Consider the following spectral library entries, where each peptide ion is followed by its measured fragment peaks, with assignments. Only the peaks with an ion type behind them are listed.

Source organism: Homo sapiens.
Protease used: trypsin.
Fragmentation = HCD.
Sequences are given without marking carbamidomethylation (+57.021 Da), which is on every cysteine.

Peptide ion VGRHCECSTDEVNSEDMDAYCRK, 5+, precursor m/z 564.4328
(1058.439,26) y8
(1041.415,6) y8-NH3
(943.414,20) y7
(812.375,42) y6
(716.297,9) b12++ 13C
(715.797,8) b12++
(697.346,39) y5
(694.781,47) y11++
(686.271,32) y11-NH3++
(685.778,11) y11-H2O++
(666.258,100) b11++
(657.253,11) b11-H2O++
(637.761,39) y10++
(626.307,24) y4
(601.738,99) b10++
(594.244,16) y9++
(592.735,11) b10-H2O++
(585.236,10) y9-H2O++
(544.226,7) b9++
(535.217,13) b9-H2O++
(529.724,28) y8++
(493.701,10) b8++
(484.697,6) b8-H2O++
(472.210,12) y7++
(463.246,17) y3
(450.257,11) b4
(450.185,18) b7++
(370.168,7) b6++
(349.177,8) y5++
(332.108,11) internal-SED
(314.099,6) internal-SED-H2O
(313.197,6) b3
(245.077,14) internal-DE
(217.082,11) internal-TD
Match probability: 0.99